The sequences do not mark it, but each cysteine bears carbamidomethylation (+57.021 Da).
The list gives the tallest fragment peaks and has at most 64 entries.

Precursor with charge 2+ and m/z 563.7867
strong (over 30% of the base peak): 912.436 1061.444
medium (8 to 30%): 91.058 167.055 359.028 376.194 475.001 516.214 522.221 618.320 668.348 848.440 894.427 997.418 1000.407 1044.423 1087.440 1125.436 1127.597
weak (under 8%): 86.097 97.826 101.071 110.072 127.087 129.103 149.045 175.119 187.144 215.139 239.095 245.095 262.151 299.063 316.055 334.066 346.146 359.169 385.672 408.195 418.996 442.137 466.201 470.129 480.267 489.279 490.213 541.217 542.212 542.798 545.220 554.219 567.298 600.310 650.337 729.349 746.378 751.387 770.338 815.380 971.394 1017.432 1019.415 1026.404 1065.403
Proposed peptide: ITPM(ox)TSPAHR
ID confidence: almost certain
Alternatives: -
Modified residues: oxidation on M4; Chemical formula: C47H79N15O15S; Precursor error: -1.1 ppm; Intensity explained: 34%; Backbone bonds with an ion: 6 of 9; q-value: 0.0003; Measured neutral mass: 1125.559 Da; Order not fixed by the main ion series: I1-T2, P7-H9
Annotated peaks: 86.097 [Imm-L/I]; 110.072 [Imm-H]; 175.119 [y1+]; 187.144 [a2+]; 215.139 [b2+]; 346.146 [internal TPM(ox)]; 376.194 [y7-CH4SO++]; 408.195 [y7++]; 480.267 [y4+]; 567.298 [y5+]; 650.337 [y6-H2O+]; 668.348 [y6+]; 751.387 [y7-CH4SO+]; 815.380 [y7+]; 848.440 [y8-CH4SO+]; 894.427 [y8-H2O+]; 912.436 [y8+]

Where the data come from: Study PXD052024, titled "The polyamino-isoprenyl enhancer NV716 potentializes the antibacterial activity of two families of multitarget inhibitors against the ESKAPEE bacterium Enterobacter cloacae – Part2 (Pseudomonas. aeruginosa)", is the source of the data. The sample analysed here came from Pseudomonas aeruginosa BWHPSA046. Experimental condition: strain: PAO1; material: total cell lysate; extract: streptavidin enrichment of desthiobiotin-clicked proteins. Digestion: trypsin. The instrument used was Q Exactive Plus. Note that fragments of known charge are reported as if singly charged.